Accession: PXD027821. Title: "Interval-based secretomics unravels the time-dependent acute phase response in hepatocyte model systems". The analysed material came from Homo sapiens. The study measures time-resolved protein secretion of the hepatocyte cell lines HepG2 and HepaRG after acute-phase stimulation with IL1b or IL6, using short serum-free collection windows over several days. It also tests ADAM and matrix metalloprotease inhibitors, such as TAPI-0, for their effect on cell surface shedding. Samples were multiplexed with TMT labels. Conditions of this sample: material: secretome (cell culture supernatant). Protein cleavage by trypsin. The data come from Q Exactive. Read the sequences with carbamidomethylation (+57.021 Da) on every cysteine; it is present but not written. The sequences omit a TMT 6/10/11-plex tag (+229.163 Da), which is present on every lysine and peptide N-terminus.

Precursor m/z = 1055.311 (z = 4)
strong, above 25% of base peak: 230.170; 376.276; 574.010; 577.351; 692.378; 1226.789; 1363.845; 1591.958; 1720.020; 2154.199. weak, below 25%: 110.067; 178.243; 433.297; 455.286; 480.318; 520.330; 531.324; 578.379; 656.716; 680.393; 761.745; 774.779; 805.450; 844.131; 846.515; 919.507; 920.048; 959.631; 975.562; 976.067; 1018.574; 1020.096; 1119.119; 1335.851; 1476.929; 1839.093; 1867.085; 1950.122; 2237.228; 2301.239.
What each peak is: 376.276: y1 +K | 433.297: y2 +G | 520.330: y3 +S | 577.351: y4 +G | 692.378: y5 +N[Deamidated] | 919.507: y7 +NL | 1018.574: y8 +V | 959.631: b5 | 480.318: b5++ | 578.379: b7++ +PV | 1226.789: b8 +A | 1363.845: b9 +H | 455.286: b9+++ | 1476.929: b10 +I | 1591.958: b11 +D | 531.324: b11+++ | 1720.020: b12 +Q | 574.010: b12+++ | 1867.085: b13 +F | 656.716: b14+++ +T | 1020.096: b15++ +A | 680.393: b15+++ | 2154.199: b16 +D | 2301.239: b17 +M[Oxidation] | 1950.122: b14-H2O | 975.562: b14-H2O++ | 2237.228: b17-CH4SO | 1335.851: a9 | 1839.093: a13 | 230.170: whole tag | 976.067: b14-H2O++ M+1
Candidate: TIGTKPVAHIDQFTADM[Oxidation]LGSAELAEEVNLN[Deamidated]GSGK
Reliability: firm, 99%
Modified residues: oxidation on M17 and deamidation on N30
Calculated mass: 4217.2134 Da
Backbone bonds with an ion: 19 of 33
Species: Homo sapiens
Measured neutral mass: 4217.215 Da